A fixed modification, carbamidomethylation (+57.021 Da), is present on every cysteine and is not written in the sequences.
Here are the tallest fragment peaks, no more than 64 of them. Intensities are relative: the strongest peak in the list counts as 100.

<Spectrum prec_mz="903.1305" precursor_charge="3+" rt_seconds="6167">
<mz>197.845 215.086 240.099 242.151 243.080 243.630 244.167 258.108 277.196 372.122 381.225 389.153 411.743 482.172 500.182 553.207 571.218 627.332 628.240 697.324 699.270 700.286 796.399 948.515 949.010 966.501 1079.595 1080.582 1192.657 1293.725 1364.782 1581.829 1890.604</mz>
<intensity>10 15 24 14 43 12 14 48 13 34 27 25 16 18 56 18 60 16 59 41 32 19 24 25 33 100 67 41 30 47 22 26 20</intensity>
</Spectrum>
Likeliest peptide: [-17.0265]-QMEQAGAILTTSEATILGLVGGSDHPK - very strong
Molecular formula: C116H191N31O41S | Error: +6.0 ppm | Bonds covered: 15 of 26 | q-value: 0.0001 | Precursor neutral mass: 2706.370 Da
Peak identities:
244.167,y2 +PK
381.225,y3 +H
697.324,y7
796.399,y8 +V
966.501,y10 +GL
1079.595,y11 +L
1192.657,y12 +I
1293.725,y13 +T
948.515,y19++
243.080,b2 +[-17.0265]-QM
372.122,b3 +E
500.182,b4 +Q
571.218,b5 +A
628.240,b6 +G
699.270,b7 +A
482.172,b4-H2O
553.207,b5-H2O
215.086,a2
240.099,internal EQ-H2O
242.151,internal GAI
258.108,internal EQ
949.010,y19++ isotope

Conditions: The proteins had been digested by trypsin. Fragmentation was carried out by HCD.